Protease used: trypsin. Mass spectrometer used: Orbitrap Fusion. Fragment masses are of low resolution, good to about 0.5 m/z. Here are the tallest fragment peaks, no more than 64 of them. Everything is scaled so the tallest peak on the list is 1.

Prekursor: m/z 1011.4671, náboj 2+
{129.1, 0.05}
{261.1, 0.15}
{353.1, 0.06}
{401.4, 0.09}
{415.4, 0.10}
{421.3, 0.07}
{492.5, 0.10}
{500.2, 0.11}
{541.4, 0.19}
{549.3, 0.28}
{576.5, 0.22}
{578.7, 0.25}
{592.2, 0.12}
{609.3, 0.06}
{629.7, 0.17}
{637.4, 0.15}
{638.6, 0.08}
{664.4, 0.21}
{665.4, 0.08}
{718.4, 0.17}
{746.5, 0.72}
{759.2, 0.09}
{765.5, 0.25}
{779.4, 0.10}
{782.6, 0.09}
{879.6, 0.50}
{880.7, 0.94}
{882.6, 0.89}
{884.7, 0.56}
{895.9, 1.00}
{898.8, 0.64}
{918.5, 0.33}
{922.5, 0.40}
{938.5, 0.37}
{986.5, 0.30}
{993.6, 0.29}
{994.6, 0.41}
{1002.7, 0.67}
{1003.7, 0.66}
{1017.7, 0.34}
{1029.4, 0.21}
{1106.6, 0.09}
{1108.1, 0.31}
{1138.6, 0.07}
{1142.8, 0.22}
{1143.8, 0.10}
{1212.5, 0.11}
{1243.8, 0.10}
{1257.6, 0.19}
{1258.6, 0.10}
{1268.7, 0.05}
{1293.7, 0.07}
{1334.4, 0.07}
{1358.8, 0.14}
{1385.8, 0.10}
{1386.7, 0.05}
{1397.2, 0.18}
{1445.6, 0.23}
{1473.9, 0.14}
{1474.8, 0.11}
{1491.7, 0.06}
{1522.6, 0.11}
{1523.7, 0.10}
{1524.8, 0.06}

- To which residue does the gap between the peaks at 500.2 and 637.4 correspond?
  The difference is 137.2, which corresponds to histidine (H), residue mass 137.1.

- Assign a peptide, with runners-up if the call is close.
  IKEEHKDLSYDDQC(+57.02)NK
Match probability: 0.99

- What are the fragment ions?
  880.7,b7
1002.7,precursor-H2O²⁺
938.5,b15²⁺
993.6,b8
549.3,y4
765.5,b6
664.4,y5
1029.4,y8
1257.6,y10
637.4,b5
1358.8,b11
1473.9,b12
500.2,b4
1474.8,b12+i
1522.6,y12
1243.8,b10
1523.7,y12+i
779.4,y6
1258.6,y10+i
1385.8,y11
665.4,y5+i
638.6,b5+i
421.3,y3
129.1,y1-H2O
1386.7,y11+i

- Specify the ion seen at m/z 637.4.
  The peak at m/z 637.4 is the ion b5, which here means the first 5 residues (IKEEH), charge 1+.

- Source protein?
  Beta carbonic anhydrase 4 (BCA4, Q94CE4), residues 207 to 222 (not unique: other genes encoding it, 3).